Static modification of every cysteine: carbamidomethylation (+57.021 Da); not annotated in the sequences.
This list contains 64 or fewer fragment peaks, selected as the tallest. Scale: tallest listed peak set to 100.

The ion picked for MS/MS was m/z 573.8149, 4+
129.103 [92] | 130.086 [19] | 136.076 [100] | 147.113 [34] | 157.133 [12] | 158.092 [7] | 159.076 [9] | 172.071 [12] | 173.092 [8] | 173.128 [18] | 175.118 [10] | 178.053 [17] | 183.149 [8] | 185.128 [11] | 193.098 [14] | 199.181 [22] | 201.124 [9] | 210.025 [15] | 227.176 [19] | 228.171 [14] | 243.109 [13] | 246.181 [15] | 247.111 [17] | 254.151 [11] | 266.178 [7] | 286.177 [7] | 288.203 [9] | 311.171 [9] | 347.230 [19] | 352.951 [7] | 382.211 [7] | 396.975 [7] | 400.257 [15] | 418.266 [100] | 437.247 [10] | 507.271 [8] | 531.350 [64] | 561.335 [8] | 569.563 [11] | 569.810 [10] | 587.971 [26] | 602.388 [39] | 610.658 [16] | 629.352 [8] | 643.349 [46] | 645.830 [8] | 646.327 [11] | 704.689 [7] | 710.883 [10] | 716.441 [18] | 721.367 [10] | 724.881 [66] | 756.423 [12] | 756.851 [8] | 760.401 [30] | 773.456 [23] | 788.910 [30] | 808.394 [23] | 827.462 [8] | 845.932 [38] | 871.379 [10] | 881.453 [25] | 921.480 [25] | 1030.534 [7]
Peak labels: 147.11 y1; 246.18 y2; 347.23 y3; 418.27 y4; 531.35 y5; 266.18 y5^2; 602.39 y6; 773.46 y8; 228.17 b2; 643.35 b11^2; 724.88 b12^2; 760.40 b13^2; 507.27 b13^3; 788.91 b14^2; 845.93 b15^2; 881.45 b16^2; 587.97 b16^3; 129.10 y1-H2O; 130.09 y1-NH3; 400.26 y4-H2O; 201.12 y4-NH3^2; 756.42 y8-NH3; 827.46 y9-NH3; 569.56 precursor-NH3^4; 157.13 int(AI-CO); 172.07 int(GN); 173.09 int(AT); 185.13 int(AI); 243.11 int(AGN); 286.18 int(IAT); 136.08 immonium Y; 569.81 precursor-NH3^4 isotope
Top candidate: VKDAETFQRPIYAGNAIATVK
Reliability: 99%
Theoretical neutral mass: 2291.2274 Da; Error: +1.4 ppm; Order taken from the database: V1-K2, D3-I11

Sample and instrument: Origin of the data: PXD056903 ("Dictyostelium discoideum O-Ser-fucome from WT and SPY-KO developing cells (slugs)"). Sample from Dictyostelium discoideum. Conditions of this sample: strain: AX3; genotype: wild type; treatment: immunoprecipitation with anti-O-Ser-fucose antibody; extract: anti-FOS immunoprecipitate. Peptides were generated by digestion with trypsin. Instrument: Q Exactive Plus; fragmentation: HCD.